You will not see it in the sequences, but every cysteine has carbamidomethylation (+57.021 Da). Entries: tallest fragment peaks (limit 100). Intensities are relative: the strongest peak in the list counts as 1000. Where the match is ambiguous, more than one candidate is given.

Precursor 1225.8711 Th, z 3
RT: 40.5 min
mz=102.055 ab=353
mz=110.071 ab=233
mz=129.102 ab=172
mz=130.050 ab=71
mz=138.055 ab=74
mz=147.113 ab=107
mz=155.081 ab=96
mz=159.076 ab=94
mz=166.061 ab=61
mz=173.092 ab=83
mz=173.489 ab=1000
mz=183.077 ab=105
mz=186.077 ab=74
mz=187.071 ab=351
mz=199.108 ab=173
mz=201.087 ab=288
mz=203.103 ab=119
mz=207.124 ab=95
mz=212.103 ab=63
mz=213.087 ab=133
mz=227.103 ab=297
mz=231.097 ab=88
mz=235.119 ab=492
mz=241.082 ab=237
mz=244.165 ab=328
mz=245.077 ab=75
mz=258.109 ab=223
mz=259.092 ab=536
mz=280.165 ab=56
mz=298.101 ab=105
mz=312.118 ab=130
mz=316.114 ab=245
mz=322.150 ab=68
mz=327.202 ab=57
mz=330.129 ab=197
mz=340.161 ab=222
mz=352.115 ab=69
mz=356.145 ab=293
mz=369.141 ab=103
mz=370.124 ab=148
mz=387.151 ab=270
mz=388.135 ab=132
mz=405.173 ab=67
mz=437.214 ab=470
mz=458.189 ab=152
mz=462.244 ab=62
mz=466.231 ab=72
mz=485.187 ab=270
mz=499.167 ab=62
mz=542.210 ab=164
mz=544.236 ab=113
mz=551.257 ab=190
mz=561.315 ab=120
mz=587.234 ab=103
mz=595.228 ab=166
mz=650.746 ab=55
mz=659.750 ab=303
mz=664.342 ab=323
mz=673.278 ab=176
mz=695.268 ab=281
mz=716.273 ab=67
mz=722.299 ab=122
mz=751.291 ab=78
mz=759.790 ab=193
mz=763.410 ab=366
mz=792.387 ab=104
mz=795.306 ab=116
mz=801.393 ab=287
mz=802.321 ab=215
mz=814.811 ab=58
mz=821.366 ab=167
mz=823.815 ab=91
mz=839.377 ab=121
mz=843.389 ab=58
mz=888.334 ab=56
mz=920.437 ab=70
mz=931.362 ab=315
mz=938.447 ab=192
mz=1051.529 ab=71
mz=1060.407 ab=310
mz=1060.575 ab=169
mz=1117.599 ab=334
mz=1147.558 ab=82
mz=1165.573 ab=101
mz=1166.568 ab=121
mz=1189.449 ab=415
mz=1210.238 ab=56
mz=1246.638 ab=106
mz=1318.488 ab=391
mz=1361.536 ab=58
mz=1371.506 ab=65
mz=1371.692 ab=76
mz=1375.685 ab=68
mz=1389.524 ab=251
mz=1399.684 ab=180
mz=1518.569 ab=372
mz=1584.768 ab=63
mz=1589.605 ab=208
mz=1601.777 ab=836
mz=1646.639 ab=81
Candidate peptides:
1. REEEEEEEEEAEAGEEAVPEEEGPTVVLNPHPS [almost certain]
Modifications: none; Theoretical neutral mass: 3674.5867 Da; Precursor mass error: +1.3 ppm; Explained intensity: 75%; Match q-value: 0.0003; Measured neutral mass: 3674.591 Da
Explained peaks:
- 102.055: E immonium
- 110.071: H immonium
- 155.081: GP internal
- 159.076: GE-CO internal
- 173.092: EA-CO internal
- 183.077: EA-H2O internal
- 187.071: GE internal
- 199.108: PT internal
- 201.087: EA internal
- 203.103: y2
- 207.124: PH-CO internal
- 212.103: NP internal
- 227.103: PE internal
- 231.097: EE-CO internal
- 235.119: PH internal
- 241.082: EE-H2O internal
- 258.109: EAG internal
- 259.092: EE internal
- 298.101: GEE-H2O internal
- 312.118: EEA-H2O internal
- 316.114: GEE internal
- 322.150: y3-H2O
- 327.202: VLN internal
- 330.129: EEA internal
- 340.161: y3
- 356.145: PEE internal
- 370.124: EEE-H2O internal
- 387.151: EAGE internal
- 388.135: EEE internal
- 437.214: y4
- 462.244: LNPH internal
- 485.187: PEEE internal
- 542.210: PEEEG internal
- 544.236: b4
- 551.257: y5
- 595.228: b9++
- 650.746: b10-H2O++
- 659.750: b10++
- 664.342: y6
- 673.278: b5
- 695.268: b11++
- 759.790: b12++
- 763.410: y7
- 792.387: y15-H2O++
- 795.306: b13++
- 801.393: y15++
- 802.321: b6
- 814.811: b14-H2O++
- 823.815: b14++
- 888.334: b15++
- 931.362: b7
- 1060.407: b8
- 1060.575: y10
- 1117.599: y11
- 1189.449: b9
- 1246.638: y12
- 1318.488: b10
- 1361.536: a11
- 1371.506: b11-H2O
- 1375.685: y13
- 1389.524: b11
- 1518.569: b12
- 1589.605: b13
- 1601.777: y15
- 1646.639: b14

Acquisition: The sample was obtained from Homo sapiens. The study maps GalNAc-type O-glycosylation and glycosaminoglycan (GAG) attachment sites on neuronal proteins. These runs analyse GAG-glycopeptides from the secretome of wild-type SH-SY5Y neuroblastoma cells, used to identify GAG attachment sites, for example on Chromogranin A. Experimental condition: strain: SH-SY5Y; material: conditioned culture medium (secretome); genotype: wild type; medium: serum-free RPMI. The peptides result from digestion with trypsin. Acquisition: HCD on Orbitrap Fusion.